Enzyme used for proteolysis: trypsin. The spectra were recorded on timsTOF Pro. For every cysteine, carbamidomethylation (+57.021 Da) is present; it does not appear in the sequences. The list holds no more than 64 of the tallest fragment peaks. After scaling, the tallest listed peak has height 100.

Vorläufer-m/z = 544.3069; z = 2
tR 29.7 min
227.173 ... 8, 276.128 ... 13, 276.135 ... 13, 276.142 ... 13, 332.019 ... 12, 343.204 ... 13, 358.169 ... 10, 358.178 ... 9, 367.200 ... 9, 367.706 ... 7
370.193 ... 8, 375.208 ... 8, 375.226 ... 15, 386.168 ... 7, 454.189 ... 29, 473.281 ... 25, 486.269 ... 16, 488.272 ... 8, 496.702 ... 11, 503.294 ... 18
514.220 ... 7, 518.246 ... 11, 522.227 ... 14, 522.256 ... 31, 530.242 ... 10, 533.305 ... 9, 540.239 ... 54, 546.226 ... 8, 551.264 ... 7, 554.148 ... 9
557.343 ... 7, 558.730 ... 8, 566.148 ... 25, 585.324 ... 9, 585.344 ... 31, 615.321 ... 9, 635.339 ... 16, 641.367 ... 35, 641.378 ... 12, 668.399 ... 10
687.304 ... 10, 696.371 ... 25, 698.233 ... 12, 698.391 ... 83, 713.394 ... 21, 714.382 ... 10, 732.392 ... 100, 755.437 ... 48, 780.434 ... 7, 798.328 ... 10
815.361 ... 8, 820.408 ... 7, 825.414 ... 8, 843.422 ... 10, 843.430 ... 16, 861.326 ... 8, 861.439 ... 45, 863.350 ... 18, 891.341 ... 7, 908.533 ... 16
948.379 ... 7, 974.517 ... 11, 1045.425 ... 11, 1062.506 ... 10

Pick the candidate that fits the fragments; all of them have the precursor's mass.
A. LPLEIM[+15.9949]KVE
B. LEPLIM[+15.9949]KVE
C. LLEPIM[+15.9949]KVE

C

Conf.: 99%
Interpreted peaks:
732.392  y_6+
861.439  y_7+
585.344  internal-PIM[+15.9949]KV
522.256  y_4+
713.394  b_6+
843.430  y_7-H2O+
486.269  internal-PIM[+15.9949]K
635.339  y_5+
375.226  y_3+
974.517  y_8+
668.399  y_6-CH4SO+
714.382  y_6-H2O+
358.178  internal-PIM[+15.9949]
227.173  b_2+